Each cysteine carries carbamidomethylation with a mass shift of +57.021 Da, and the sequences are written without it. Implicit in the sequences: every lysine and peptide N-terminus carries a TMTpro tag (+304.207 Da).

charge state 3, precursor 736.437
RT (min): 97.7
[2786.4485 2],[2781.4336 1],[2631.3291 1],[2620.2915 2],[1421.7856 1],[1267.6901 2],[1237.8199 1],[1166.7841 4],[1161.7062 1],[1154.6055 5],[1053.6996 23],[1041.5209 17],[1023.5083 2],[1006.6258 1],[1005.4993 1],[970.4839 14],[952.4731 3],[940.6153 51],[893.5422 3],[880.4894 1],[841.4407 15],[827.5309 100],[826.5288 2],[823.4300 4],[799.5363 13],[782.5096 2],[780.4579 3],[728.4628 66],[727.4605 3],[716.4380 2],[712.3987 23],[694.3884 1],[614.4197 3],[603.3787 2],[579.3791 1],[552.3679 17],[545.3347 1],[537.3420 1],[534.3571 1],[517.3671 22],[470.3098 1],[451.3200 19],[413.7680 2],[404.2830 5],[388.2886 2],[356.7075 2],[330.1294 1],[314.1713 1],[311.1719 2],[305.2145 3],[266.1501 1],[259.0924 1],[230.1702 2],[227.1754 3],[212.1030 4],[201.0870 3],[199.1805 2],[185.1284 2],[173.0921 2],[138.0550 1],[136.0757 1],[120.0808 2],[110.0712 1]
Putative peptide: VLPNVLLIAEECTK (confidence 0.99)
Mods: only the fixed ones
Calculated mass: 2206.2892 Da
Matched intensity: 90%
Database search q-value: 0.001
Order taken from the database: none
Annotation: 173.0921 (internal-AE-CO), 185.1284 (internal-IA), 199.1805 (internal-LL-CO), 201.0870 (internal-AE), 212.1030 (internal-PN), 227.1754 (internal-LL), 259.0924 (internal-EE), 305.2145 (whole tag), 311.1719 (internal-PNV), 314.1713 (internal-IAE), 330.1294 (internal-AEE), 404.2830 (b1), 451.3200 (y1), 517.3671 (b2), 534.3571 (y2-H2O), 537.3420 (internal-PNVLL), 552.3679 (y2), 614.4197 (b3), 694.3884 (y3-H2O), 712.3987 (y3), 728.4628 (b4), 799.5363 (a5), 823.4300 (y4-H2O), 827.5309 (b5), 841.4407 (y4), 940.6153 (b6), 952.4731 (y5-H2O), 970.4839 (y5), 1023.5083 (y6-H2O), 1041.5209 (y6), 1053.6996 (b7), 1154.6055 (y7), 1166.7841 (b8), 1237.8199 (b9), 1267.6901 (y8)

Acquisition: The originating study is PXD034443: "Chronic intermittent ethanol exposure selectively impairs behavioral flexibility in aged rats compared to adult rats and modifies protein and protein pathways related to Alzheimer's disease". Sample: Rattus norvegicus. Sample details: material: hippocampus; time: young adult (8 weeks old at start); tmt mix: ethanol gavage and water gavage rats; fraction: 14. Proteins were subjected to digestion with trypsin. Acquired on Q Exactive HF.